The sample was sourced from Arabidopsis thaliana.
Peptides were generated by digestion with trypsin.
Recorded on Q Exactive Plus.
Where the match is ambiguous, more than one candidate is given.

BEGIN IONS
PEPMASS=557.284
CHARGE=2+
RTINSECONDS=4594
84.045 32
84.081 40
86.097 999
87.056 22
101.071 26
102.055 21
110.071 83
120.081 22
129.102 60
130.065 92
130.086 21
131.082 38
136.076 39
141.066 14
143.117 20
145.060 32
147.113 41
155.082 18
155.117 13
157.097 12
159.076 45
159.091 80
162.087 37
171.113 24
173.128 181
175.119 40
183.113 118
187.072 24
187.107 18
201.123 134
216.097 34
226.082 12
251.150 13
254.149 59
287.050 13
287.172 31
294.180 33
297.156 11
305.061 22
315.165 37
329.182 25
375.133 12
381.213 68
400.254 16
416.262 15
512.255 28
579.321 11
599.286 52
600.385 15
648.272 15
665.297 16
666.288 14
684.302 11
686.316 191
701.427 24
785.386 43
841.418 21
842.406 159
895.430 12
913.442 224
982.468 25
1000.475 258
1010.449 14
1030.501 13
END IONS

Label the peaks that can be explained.
84.081: imm. K-NH3; 86.097: imm. L/I; 120.081: imm. F; 129.102: y1-H2O; 130.086: y1-NH3; 131.082: internal-SA-CO; 141.066: internal-SA-H2O; 147.113: y1; 157.097: internal-GV; 159.076: internal-SA; 173.128: a2; 183.113: b2-H2O; 187.107: internal-VS; 201.123: b2; 216.097: internal-SAG; 254.149: b3-H2O; 294.180: y2; 315.165: internal-SAGV; 329.182: b4; 381.213: y3; 512.255: y4; 599.286: y5; 686.316: y6; 785.386: y7; 842.406: y8; 895.430: y9-H2O; 913.442: y9; 982.468: y10-H2O; 1000.475: y10

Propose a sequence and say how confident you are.
ISAGVSSMSFK - 0.99

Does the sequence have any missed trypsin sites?
Count: 0.